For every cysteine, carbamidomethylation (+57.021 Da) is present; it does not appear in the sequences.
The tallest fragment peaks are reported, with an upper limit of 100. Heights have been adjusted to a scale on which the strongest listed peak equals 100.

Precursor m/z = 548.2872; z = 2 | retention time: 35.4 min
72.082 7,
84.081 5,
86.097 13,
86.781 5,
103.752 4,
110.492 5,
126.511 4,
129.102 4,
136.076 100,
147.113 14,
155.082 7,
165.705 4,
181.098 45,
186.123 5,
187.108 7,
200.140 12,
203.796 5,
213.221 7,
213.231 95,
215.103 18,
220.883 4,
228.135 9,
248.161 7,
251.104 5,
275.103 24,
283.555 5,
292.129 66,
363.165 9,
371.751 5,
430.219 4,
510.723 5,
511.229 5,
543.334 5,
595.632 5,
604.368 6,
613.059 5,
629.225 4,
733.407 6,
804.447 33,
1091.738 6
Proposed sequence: YQAEATALTK
Posterior probability: 99%
Other contenders: none found
PTMs: none; Monoisotopic mass: 1094.5608 Da; Error: -0.9 ppm; Explained intensity: 49%; Bonds covered: 5 of 9; Protein's organism: Cryptococcus neoformans; Precursor neutral mass: 1094.560 Da
Peaks accounted for: 147.113 (y1 +K), 248.161 (y2 +T), 604.368 (y6), 733.407 (y7 +E), 804.447 (y8 +A), 292.129 (b2 +YQ), 363.165 (b3 +A), 129.102 (y1-H2O), 275.103 (b2-NH3), 84.081 (imm K-NH3), 86.097 (imm L/I), 136.076 (imm Y)

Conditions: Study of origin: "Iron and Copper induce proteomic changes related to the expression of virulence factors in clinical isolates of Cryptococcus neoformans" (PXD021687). The sample was sourced from Cryptococcus neoformans VNI. The sample: strain: clinical isolate 2807 (VNI); material: cytoplasmic protein extract of yeast cells; medium: minimal medium. The peptides result from digestion with trypsin. Acquired on Q Exactive HF.